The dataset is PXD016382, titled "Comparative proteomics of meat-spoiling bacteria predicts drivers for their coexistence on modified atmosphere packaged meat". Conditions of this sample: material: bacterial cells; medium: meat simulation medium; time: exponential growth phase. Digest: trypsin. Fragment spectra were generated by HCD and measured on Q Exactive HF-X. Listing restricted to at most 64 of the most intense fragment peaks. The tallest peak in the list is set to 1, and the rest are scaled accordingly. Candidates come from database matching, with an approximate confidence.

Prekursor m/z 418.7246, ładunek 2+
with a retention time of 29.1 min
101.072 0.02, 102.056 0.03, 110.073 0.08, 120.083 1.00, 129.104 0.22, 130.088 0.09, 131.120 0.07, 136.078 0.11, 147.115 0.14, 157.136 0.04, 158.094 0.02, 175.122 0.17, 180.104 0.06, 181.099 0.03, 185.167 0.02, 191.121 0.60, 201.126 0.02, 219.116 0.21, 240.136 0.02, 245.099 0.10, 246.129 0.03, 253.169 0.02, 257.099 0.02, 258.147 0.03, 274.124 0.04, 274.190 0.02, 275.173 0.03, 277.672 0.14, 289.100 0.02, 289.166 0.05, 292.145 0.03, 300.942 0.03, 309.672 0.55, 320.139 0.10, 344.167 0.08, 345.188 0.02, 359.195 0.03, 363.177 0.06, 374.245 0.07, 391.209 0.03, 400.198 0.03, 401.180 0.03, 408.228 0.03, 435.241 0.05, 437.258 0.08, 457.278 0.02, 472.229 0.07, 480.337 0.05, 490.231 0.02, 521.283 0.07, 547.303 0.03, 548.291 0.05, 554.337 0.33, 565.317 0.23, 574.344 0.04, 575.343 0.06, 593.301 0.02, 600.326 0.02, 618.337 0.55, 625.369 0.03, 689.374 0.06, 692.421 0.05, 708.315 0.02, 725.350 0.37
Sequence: FAPM[Oxidation]VQK (very strong, 99%)
PTMs: oxidation on M4
Molecular formula: C38H61N9O10S
Precursor error: +10.1 ppm
Bond coverage: 6 of 6
Precursor neutral mass: 835.435 Da
Interpreted peaks: y1 = 147.115, y2 = 275.173, y3 = 374.245, y4 = 521.283, y5 = 618.337, y5^2 = 309.672, y6 = 689.374, y6^2 = 345.188, b2 = 219.116, y1-18 = 129.104, y1-17 = 130.088, y2-17 = 258.147, y5-64 = 554.337, y5-64^2 = 277.672, a2 = 191.121, int(PM[Oxidation]) = 245.099, int(PM[Oxidation]V) = 344.167, int(PM[Oxidation]VQ) = 472.229, immonium Q = 101.072, immonium F = 120.083